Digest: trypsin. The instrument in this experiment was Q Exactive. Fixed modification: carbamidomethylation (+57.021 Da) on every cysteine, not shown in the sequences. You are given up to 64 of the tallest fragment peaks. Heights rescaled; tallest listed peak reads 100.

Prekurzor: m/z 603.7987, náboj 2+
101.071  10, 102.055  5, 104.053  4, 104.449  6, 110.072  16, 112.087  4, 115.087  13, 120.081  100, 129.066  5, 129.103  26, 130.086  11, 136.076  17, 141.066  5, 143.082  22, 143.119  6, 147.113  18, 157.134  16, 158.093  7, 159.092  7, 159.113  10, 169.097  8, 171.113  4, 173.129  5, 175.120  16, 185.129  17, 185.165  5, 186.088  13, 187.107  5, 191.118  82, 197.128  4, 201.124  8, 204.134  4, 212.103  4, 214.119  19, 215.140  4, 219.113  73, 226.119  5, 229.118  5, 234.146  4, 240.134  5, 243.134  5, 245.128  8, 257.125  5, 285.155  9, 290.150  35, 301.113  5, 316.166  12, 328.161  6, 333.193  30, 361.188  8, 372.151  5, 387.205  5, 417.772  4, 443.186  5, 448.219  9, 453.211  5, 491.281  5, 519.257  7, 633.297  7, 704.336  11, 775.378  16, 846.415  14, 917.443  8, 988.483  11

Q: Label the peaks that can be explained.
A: {"147.113": "y1 +K", "333.193": "y2 +W", "448.219": "y3 +D", "519.257": "y4 +A", "633.297": "y5 +N", "704.336": "y6 +A", "775.378": "y7 +A", "846.415": "y8 +A", "917.443": "y9 +A", "988.483": "y10 +A", "219.113": "b2 +AF", "290.150": "b3 +A", "361.188": "b4 +A", "129.103": "y1-H2O", "130.086": "y1-NH3", "316.166": "y2-NH3", "191.118": "a2", "115.087": "AA-CO internal", "143.082": "AA internal", "158.093": "AN-CO internal", "186.088": "AN internal", "214.119": "AAA internal", "257.125": "AAN internal", "285.155": "AAAA internal", "301.113": "NAD internal", "328.161": "AAAN internal", "372.151": "ANAD internal", "120.081": "Imm-F", "159.092": "Imm-W"}

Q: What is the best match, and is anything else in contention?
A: AFAAAAANADWK [firm, 99%]